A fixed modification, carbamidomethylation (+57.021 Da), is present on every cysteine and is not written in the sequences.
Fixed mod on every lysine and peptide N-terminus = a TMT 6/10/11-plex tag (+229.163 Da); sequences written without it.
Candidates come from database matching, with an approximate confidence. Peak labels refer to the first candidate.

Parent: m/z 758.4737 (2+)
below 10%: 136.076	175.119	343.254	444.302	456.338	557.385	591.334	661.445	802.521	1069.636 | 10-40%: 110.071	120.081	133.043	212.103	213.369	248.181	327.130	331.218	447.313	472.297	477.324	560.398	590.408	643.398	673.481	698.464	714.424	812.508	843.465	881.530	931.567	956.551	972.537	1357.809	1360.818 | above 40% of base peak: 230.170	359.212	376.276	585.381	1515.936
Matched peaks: p at 1515.936, intact tag at 230.170, y1 at 376.276, b3 at 585.381, b1 at 359.212, b2 at 472.297, b5 at 843.465, y2 at 447.313, b6 at 956.551, b4 at 714.424, a1 at 331.218, y3 at 560.398, y6 at 931.567, y4 at 673.481, b7 at 1069.636, a2 at 444.302, y5 at 802.521, a3 at 557.385
Candidates:
#1 ELIEELIAK (prob. 99%)
Elemental formula: C64[13C]8H124N12[15N]2O20; Calculated mass: 1514.9325 Da; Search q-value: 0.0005; Source protein: Nucleolar protein 14 (NOP14, P78316); Position in protein: 191-199; Organism: Homo sapiens; Neutral mass: 1514.933 Da; Stretches of unproven order: none

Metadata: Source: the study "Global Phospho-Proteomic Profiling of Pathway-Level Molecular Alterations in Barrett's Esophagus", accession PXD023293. In terms of species, the sample is from Homo sapiens. Experimental condition: material: esophageal biopsy; multiplexed: Barrett's esophagus, paired adjacent normal and non-Barrett's control biopsies. Proteolytic enzyme: trypsin. Data acquired on Q Exactive HF-X. The software merged each recognised isotope cluster into one peak at charge 1.